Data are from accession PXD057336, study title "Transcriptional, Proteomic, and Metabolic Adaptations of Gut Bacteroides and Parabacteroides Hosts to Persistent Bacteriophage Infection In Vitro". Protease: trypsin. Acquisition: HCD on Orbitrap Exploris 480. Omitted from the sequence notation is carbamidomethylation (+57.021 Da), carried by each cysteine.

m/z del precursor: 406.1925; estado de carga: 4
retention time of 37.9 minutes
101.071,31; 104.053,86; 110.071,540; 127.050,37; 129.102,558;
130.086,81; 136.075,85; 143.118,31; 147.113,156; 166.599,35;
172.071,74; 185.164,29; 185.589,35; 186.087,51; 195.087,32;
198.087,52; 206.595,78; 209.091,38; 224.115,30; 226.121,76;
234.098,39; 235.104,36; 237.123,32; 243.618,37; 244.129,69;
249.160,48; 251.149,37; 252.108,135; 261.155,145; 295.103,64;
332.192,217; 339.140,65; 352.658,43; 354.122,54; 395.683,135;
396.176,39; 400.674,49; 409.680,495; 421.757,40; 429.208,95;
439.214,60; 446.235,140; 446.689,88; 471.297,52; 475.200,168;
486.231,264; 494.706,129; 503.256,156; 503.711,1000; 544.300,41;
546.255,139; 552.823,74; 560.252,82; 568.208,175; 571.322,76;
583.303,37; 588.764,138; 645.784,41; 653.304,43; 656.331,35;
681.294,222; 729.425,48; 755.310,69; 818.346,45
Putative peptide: GGHSGGDIHMGLGNANK - 0.99
Elemental formula: C65H104N24O23S
Monoisotopic mass: 1620.7427 Da
Error: -1.1 ppm
Matched intensity: 78%
Observed mass: 1620.741 Da
Stretches of unproven order: G1-H3, G5-D7
Annotated peaks:
101.071,31 <unassigned>; 104.053,86 <imm(M)>; 110.071,540 <imm(H)>; 127.050,37 <unassigned>; 129.102,558 <y1-H2O>;
130.086,81 <y1-NH3>; 136.075,85 <unassigned>; 143.118,31 <unassigned>; 147.113,156 <y1>; 166.599,35 <y3^2+>;
172.071,74 <int(GN)>; 185.164,29 <unassigned>; 185.589,35 <unassigned>; 186.087,51 <int(NA)>; 195.087,32 <int(GH)>;
198.087,52 <unassigned>; 206.595,78 <unassigned>; 209.091,38 <unassigned>; 224.115,30 <a3>; 226.121,76 <unassigned>;
234.098,39 <b3-H2O>; 235.104,36 <unassigned>; 237.123,32 <unassigned>; 243.618,37 <y5-NH3^2+>; 244.129,69 <y2-NH3>;
249.160,48 <unassigned>; 251.149,37 <int(IH)>; 252.108,135 <b3>; 261.155,145 <y2>; 295.103,64 <unassigned>;
332.192,217 <y3>; 339.140,65 <b4>; 352.658,43 <unassigned>; 354.122,54 <unassigned>; 395.683,135 <unassigned>;
396.176,39 <unassigned>; 400.674,49 <b9-H2O^2+>; 409.680,495 <b9^2+>; 421.757,40 <unassigned>; 429.208,95 <y4-NH3>;
439.214,60 <int(IHMG)>; 446.235,140 <y4>; 446.689,88 <unassigned>; 471.297,52 <unassigned>; 475.200,168 <b10^2+>;
486.231,264 <y5-NH3>; 494.706,129 <b11-H2O^2+>; 503.256,156 <y5>; 503.711,1000 <b11^2+>; 544.300,41 <unassigned>;
546.255,139 <unassigned>; 552.823,74 <unassigned>; 560.252,82 <b12^2+>; 568.208,175 <b7>; 571.322,76 <unassigned>;
583.303,37 <unassigned>; 588.764,138 <b13^2+>; 645.784,41 <b14^2+>; 653.304,43 <unassigned>; 656.331,35 <y7-NH3>;
681.294,222 <b8>; 729.425,48 <unassigned>; 755.310,69 <unassigned>; 818.346,45 <b9>